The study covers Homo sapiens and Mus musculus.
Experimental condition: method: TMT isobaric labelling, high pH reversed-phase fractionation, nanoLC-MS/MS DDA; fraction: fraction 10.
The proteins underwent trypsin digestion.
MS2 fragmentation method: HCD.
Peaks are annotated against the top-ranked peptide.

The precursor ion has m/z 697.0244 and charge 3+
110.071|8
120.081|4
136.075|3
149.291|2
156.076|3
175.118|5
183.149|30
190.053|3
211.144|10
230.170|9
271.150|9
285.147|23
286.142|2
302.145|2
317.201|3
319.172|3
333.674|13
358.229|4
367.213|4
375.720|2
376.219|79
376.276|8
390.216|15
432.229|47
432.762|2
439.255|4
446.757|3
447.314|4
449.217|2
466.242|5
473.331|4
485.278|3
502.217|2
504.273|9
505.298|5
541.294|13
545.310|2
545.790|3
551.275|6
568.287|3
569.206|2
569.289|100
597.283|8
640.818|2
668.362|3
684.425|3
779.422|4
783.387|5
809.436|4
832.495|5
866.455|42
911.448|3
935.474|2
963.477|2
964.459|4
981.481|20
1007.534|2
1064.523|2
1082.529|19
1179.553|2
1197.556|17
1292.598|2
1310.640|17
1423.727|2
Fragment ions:
ion	m/z
y1	175.118
y3	319.172
y4	466.242
y5	597.283
y7	809.436
y8	866.455
y9	981.481
y10	1082.529
y11	1197.556
y12	1310.640
y13	1423.727
b1	317.201
b2	432.229
b3	569.289
b3++	285.147
b4++	333.674
b5	779.422
b5++	390.216
b6++	446.757
b7	1007.534
b7++	504.273
b10++	640.818
y3-NH3	302.145
y4-NH3	449.217
y9-H2O	963.477
y9-NH3	964.459
y10-H2O	1064.523
y11-H2O	1179.553
b3-H2O	551.275
b8-H2O++	545.790
a3	541.294
internal PI-CO	183.149
internal PI	211.144
internal PIID	439.255
imm(H)	110.071
imm(F)	120.081
whole tag	230.170
Top candidate: (+229.16)-SDHPIIDTN(+0.98)GIVMFGSR
Estimated confidence: almost certain, 99%
Mods: a TMT 6/10/11-plex tag on the N-terminus and deamidation on N9
Chemical formula: C88[13C]4H146N23[15N]O29S
Theoretical neutral mass: 2088.0513 Da
Precursor mass error: +0.0 ppm
Explained intensity: 73%
Cleavages seen: 14 of 16
From protein: Collagen alpha-1(V) chain (Col5a1, O88207)
Location: 194-210
Species: Mus musculus
Precursor neutral mass: 2088.051 Da